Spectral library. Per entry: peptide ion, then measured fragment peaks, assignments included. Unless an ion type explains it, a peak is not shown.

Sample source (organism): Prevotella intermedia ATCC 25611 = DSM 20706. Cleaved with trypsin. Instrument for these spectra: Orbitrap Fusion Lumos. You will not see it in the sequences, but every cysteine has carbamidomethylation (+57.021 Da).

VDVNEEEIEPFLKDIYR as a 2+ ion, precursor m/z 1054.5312
```text
136.076 1387 (Imm-Y)
175.119 815 (y1)
187.107 784 (a2)
214.118 920 (int VN)
215.103 1755 (b2)
216.097 660 (int NE-28)
244.093 1494 (int NE)
329.146 1010 (int DVN)
343.164 937 (int VNE)
373.135 1262 (int NEE)
451.267 2094 (y3)
566.293 1010 (y4)
776.407 801 (y12^2)
947.490 1259 (y15^2)
1051.593 10000 (y8)
1180.636 6582 (y9)
1293.721 2352 (y10)
1294.719 2556 (y10 13C)
1405.725 767 (y11-17)
1422.752 1898 (y11)
1551.794 2347 (y12)
1680.856 1288 (y13)
```
Conf.: confident

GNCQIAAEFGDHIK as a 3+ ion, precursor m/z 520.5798
```text
102.055 1854 (Imm-E)
120.080 3828 (Imm-F)
129.102 2856 (y1-18)
133.043 2266 (Imm-C(cam))
143.081 1404 (int AA)
147.113 3131 (y1)
155.045 2481 (b2-17)
172.072 3596 (b2)
173.092 987 (int AE-28)
185.128 1257 (int IA)
201.087 1612 (int AE)
260.197 1055 (y2)
272.124 988 (int AAE)
289.096 4532 (int CQ)
310.114 1403 (int GDH)
315.076 2064 (b3-17)
332.103 2497 (b3)
358.690 2079 (y6^2)
397.256 2457 (y3)
402.179 1164 (int CQI)
414.206 3123 (y7-18^2)
423.202 931 (int GDHI)
443.135 1546 (b4-17)
458.730 1766 (y8^2)
460.161 1564 (b4)
494.249 2192 (y9^2)
550.791 1532 (y10^2)
556.220 1135 (b5-17)
569.305 7538 (y5)
573.245 1836 (b5)
605.815 1465 (y11-18^2)
644.282 978 (b6)
716.373 10000 (y6)
827.405 1779 (y7-18)
845.415 4603 (y7)
916.452 5722 (y8)
987.489 6012 (y9)
1100.572 1686 (y10)
```
Conf.: confident